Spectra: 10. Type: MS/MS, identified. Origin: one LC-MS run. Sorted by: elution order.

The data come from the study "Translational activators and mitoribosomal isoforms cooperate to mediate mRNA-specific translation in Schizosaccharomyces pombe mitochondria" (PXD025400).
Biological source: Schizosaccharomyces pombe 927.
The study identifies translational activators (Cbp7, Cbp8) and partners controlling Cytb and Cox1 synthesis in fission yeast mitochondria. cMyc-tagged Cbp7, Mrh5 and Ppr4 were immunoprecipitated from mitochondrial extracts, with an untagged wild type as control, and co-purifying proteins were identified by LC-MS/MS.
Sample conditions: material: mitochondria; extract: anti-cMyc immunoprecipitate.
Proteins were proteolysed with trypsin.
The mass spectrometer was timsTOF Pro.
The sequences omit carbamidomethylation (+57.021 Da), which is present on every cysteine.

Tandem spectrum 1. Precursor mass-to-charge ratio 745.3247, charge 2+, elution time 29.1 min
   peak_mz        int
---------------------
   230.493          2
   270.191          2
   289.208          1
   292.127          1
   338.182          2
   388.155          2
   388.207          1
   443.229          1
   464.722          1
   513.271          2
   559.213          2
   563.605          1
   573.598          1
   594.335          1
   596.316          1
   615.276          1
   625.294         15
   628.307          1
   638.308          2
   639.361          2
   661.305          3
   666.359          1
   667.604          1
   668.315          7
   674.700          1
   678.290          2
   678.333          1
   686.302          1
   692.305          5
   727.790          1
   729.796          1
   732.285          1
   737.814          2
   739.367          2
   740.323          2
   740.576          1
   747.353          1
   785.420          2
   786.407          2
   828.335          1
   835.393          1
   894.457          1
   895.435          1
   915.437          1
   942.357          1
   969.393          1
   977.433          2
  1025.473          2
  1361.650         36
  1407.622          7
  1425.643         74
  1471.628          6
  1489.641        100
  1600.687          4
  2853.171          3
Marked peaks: 338.182 y(2), 625.294 y(5), 740.323 y(6), 270.191 b(2), 1489.641 prec
Peptide candidates:
  LRDAM[Oxidation]M[Oxidation]DSAEYR (confidence 90%)

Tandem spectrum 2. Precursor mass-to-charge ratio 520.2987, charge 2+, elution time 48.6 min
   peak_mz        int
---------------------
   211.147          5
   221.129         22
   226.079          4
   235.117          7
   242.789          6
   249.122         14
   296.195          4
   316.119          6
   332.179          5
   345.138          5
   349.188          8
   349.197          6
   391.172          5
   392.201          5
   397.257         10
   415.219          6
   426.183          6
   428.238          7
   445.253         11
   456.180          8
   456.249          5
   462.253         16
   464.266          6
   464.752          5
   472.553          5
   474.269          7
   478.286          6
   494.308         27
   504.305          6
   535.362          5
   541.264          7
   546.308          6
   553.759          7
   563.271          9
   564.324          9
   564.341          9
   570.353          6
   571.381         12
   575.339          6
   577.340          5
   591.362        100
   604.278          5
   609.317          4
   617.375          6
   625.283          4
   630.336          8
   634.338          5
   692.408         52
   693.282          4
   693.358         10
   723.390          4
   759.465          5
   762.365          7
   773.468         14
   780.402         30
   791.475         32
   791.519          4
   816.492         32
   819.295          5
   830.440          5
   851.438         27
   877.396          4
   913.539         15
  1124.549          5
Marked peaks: 397.257 y(3), 494.308 y(4), 591.362 y(5), 692.408 y(6), 791.475 y(7), 249.122 b(2), 780.402 b(7), 773.468 y(7)-H2O, 221.129 a(2), 235.117 PH internal, 445.253 PPHI internal
Peptide candidates:
  TFVTPPHIK (confidence 99%)

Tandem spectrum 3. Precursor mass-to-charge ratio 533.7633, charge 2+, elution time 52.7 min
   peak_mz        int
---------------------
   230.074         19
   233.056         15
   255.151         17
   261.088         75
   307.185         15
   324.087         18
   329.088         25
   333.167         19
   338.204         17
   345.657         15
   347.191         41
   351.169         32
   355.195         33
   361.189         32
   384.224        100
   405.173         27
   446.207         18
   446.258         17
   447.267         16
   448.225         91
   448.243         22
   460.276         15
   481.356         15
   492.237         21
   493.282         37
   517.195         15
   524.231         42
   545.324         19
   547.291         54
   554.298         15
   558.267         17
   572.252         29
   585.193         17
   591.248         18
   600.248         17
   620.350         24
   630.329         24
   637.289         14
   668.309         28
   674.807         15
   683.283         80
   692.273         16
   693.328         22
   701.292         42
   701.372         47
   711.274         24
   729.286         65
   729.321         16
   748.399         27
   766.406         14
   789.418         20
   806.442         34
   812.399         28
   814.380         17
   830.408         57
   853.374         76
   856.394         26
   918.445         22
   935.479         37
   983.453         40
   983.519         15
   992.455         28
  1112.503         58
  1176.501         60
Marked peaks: 347.191 y(3), 446.258 y(4), 545.324 y(5), 806.442 y(7), 935.479 y(8), 261.088 b(2), 789.418 y(7)-NH3, 918.445 y(8)-NH3
Peptide candidates:
  MENFVVAEK (confidence 90%)

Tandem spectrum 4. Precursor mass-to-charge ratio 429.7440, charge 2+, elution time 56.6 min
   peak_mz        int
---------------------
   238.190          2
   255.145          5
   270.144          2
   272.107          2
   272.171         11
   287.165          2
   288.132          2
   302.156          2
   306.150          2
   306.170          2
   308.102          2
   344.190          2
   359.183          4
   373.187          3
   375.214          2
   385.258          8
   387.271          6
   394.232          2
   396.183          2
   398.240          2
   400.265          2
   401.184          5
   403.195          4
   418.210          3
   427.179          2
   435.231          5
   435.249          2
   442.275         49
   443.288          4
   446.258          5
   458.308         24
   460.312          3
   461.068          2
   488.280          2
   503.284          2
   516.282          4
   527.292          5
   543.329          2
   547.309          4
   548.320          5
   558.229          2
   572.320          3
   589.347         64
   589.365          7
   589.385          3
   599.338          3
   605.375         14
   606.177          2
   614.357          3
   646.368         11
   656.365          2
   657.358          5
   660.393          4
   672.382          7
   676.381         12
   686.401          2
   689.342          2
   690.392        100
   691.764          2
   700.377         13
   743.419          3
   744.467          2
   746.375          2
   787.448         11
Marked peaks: 272.171 y(2), 385.258 y(3), 442.275 y(4), 589.347 y(5), 690.392 y(6), 787.448 y(7), 394.232 y(7)++, 270.144 b(3), 255.145 y(2)-NH3, 572.320 y(5)-NH3, 672.382 y(6)-H2O, 403.195 PTFG internal, 516.282 PTFGI internal
Peptide candidates:
  APTFGIPR (confidence 99%)

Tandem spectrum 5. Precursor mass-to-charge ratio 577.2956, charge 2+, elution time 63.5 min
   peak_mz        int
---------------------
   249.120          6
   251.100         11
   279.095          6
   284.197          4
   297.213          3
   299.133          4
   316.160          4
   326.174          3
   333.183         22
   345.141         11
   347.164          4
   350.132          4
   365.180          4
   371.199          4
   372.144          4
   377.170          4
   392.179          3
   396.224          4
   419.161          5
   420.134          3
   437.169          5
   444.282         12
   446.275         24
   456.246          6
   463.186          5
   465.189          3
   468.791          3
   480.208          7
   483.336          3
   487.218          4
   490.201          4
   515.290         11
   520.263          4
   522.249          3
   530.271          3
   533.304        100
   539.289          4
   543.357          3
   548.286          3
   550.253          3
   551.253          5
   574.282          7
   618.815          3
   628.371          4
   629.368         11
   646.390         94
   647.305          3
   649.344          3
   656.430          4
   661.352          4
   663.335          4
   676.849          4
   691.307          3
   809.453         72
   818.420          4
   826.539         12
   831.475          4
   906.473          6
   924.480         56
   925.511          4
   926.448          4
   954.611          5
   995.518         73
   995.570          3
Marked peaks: 446.275 y(4), 533.304 y(5), 646.390 y(6), 809.453 y(7), 924.480 y(8), 995.518 y(9), 345.141 b(4), 316.160 y(3)-NH3, 515.290 y(5)-H2O, 629.368 y(6)-NH3, 396.224 y(7)-H2O++, 906.473 y(8)-H2O, 350.132 ADY internal
Peptide candidates:
  SAADYLSLASR (confidence 99%)

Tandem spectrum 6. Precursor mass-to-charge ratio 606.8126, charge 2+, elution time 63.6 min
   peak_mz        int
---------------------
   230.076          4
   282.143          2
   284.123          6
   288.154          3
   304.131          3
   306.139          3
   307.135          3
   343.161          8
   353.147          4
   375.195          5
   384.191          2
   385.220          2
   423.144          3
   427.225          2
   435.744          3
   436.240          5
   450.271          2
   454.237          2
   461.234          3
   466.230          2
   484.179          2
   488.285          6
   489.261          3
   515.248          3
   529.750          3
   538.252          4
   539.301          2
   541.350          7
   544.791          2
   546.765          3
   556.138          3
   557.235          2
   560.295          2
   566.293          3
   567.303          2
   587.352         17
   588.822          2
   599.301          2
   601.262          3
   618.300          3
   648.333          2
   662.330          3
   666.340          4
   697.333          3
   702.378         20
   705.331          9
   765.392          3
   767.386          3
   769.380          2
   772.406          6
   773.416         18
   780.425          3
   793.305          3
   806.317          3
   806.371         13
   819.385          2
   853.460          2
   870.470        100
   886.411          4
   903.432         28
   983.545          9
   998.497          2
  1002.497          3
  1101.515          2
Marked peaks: 375.195 y(3), 488.285 y(4), 587.352 y(5), 702.378 y(6), 773.416 y(7), 870.470 y(8), 435.744 y(8)++, 983.545 y(9), 230.076 b(2), 343.161 b(3), 427.225 y(8)-NH3++, 284.123 PAD internal
Peptide candidates:
  NDLPADVLAER (confidence 99%)

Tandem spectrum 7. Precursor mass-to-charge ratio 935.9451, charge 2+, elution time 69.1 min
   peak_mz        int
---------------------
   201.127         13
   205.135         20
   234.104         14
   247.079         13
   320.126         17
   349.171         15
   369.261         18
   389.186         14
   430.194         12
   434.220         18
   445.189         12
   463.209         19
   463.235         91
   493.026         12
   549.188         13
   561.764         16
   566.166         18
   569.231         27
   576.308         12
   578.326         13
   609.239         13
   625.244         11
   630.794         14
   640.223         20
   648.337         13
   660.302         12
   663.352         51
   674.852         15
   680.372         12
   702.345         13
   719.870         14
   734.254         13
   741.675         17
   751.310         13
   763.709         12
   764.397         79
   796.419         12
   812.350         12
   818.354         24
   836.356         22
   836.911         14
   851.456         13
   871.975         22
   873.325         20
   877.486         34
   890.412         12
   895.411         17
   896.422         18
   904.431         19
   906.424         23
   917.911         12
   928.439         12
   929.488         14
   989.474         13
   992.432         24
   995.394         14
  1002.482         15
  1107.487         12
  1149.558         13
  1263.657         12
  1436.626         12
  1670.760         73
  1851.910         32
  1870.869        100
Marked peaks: 463.235 y(4), 663.352 y(6), 764.397 y(7), 877.486 y(8), 1670.760 y(15), 609.239 b(5), 1107.487 b(10), 1870.869 prec
Peptide candidates:
  TVM[Oxidation]CTGDNVLTSICVGK (confidence 90%)

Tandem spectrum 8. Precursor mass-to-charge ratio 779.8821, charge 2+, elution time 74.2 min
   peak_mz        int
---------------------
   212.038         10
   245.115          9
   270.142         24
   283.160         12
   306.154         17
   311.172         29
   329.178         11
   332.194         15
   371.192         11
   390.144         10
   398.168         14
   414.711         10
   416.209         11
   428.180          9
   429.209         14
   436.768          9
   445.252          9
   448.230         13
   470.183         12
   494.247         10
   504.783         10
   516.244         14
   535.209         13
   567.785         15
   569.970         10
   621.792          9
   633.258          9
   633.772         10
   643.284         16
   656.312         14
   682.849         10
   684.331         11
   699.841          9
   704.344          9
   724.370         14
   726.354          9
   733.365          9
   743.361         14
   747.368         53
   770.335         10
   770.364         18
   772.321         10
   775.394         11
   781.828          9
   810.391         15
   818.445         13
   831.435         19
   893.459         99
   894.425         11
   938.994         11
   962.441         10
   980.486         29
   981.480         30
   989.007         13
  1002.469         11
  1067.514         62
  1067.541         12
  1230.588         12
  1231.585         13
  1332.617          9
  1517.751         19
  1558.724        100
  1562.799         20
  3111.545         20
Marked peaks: 306.154 y(2), 893.459 y(7), 980.486 y(8), 1067.514 y(9), 1230.588 y(10), 329.178 b(3), 311.172 b(3)-H2O, 1231.585 y(10) iso1
Peptide candidates:
  NLTYSSPLYVDMR (confidence 90%)

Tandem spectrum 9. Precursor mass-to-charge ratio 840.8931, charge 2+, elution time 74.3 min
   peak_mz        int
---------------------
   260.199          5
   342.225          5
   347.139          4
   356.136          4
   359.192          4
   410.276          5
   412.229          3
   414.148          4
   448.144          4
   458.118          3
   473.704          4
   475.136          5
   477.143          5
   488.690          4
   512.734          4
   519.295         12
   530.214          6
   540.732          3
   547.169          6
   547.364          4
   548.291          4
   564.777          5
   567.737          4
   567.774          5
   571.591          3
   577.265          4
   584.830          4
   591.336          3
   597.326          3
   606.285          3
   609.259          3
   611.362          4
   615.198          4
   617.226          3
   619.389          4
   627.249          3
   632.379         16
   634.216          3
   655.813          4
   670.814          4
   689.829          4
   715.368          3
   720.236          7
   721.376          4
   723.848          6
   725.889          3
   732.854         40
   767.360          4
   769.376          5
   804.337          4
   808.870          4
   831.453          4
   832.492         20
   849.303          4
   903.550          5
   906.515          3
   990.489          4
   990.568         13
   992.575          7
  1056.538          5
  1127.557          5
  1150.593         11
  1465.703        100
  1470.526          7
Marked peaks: 260.199 y(2), 519.295 y(4), 632.379 y(5), 832.492 y(7), 903.550 y(8), 990.568 y(9), 1150.593 y(10), 655.813 y(11)++, 732.854 y(13)++, 849.303 b(8), 723.848 y(13)-H2O++, 767.360 y(14)-H2O++, 359.192 SASL internal
Peptide candidates:
  ESPGCCSASLLMQLK (confidence 99%)

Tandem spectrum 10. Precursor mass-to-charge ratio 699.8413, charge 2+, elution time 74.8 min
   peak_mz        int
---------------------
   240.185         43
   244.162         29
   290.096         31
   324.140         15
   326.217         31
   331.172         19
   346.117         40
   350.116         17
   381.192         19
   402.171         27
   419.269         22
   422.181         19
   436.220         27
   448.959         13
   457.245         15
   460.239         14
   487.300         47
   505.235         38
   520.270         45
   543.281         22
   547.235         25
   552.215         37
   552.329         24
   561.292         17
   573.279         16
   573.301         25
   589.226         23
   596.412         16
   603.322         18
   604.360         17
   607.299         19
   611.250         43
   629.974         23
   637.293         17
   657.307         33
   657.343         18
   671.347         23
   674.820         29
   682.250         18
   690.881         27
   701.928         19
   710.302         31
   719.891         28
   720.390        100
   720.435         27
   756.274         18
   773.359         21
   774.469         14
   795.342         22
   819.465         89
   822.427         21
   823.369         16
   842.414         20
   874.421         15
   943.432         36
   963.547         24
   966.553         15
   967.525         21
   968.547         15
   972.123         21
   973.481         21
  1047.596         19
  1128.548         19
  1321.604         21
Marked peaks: 520.270 y(4), 607.299 y(5), 720.390 y(6), 819.465 y(7), 346.117 b(3)
Peptide candidates:
  ANCSFVLSFPEK (confidence 90%)